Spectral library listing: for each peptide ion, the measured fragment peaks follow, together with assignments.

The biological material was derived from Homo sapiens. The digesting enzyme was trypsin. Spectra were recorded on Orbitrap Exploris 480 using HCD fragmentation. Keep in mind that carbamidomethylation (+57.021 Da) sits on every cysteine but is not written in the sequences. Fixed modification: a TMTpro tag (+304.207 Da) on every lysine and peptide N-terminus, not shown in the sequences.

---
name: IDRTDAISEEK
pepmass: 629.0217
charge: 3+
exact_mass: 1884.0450
ions:
  230.170: 52.6
  305.214: 27.5  # tag ion
  417.262: 13.4
  418.298: 21.5  # b1
  451.320: 36.7  # y1
  453.254: 95.2  # b5^2+
  488.773: 15.0  # b6^2+
  533.326: 25.7  # b2
  580.361: 25.6  # y2
  653.350: 16.9  # b9^2+
  726.878: 16.2
  748.375: 17.4
  749.379: 24.1
  750.382: 29.3
  796.436: 43.8  # y4
  828.448: 23.7
  855.959: 14.9
  856.460: 22.7
  864.465: 44.9
  864.967: 85.1
  865.469: 100.0
  888.472: 28.5  # b5-NH3
  905.501: 34.5  # b5
  959.511: 23.0  # b6-NH3
  976.538: 13.7  # b6
  980.557: 21.0  # y6
  1196.613: 18.7
  1499.765: 16.0
  1501.770: 16.8
  1552.777: 14.1
  1553.779: 18.3
  1554.783: 19.7
  1555.786: 20.5
  1557.791: 26.1
  1558.794: 28.8
  1570.799: 64.4
  1572.807: 60.9
  1574.814: 76.2
  1576.816: 59.4
  1600.806: 13.4
Assignment confidence: confident

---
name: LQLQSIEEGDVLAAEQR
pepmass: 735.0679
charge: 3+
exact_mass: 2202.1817
ions:
  110.071: 100.0
  120.081: 46.6
  136.076: 28.8
  152.057: 20.3
  173.128: 14.2
  175.119: 39.4  # y1
  230.170: 46.5
  304.161: 20.5
  305.214: 34.7  # tag ion
  322.187: 18.6
  359.714: 31.5
  401.232: 34.3
  404.283: 16.0
  406.262: 13.1
  410.238: 50.7
  418.298: 53.4  # b1
  420.241: 15.3
  428.764: 14.3
  443.777: 14.4
  451.320: 41.8
  502.299: 20.4
  508.276: 14.8
  519.345: 15.3
  520.349: 22.8
  546.357: 45.2  # b2
  574.294: 16.3  # y5
  581.361: 40.0
  593.364: 18.0
  620.357: 14.5
  621.359: 36.1
  633.433: 26.3
  659.441: 23.7  # b3
  678.346: 13.4
  687.379: 18.4  # y6
  786.446: 14.0  # y7
  821.462: 27.7
  856.520: 15.9  # b5-H2O
  874.534: 15.0  # b5
  958.495: 13.8  # y9
  1087.533: 13.1  # y10
Assignment confidence: confident